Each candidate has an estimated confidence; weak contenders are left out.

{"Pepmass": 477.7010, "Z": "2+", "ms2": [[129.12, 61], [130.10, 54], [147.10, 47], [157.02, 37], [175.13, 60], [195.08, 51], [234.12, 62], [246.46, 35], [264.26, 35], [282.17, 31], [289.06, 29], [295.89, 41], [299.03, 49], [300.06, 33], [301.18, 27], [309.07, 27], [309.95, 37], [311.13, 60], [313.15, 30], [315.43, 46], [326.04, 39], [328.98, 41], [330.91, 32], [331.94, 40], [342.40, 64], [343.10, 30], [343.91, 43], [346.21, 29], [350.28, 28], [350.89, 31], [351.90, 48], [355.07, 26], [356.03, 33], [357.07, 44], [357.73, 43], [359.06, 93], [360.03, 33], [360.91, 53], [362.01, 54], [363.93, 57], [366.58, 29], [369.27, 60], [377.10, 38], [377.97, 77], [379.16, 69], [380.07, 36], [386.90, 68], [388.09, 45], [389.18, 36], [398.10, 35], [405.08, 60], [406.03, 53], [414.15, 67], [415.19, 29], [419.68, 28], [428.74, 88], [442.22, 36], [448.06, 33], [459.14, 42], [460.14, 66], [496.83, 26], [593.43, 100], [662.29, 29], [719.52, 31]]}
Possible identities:
1) HGS[Phospho]PHPSR (98%)
Explained intensity: 18%
Bonds covered: 5 of 7
Taxon: Mus musculus
Residues whose order the peaks leave open: H1-G2, P6-S7
Annotation: 175.13 = y1 | 195.08 = b2 | 359.06 = y3 | 362.01 = b3 | 428.74 = precursor-98^2 | 459.14 = b4 | 593.43 = y5 | 662.29 = y6-98

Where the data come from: Organism(s): Mus musculus. Spectra were acquired on Orbitrap Fusion Lumos. MS2 resolution: low (0.5 m/z tolerance).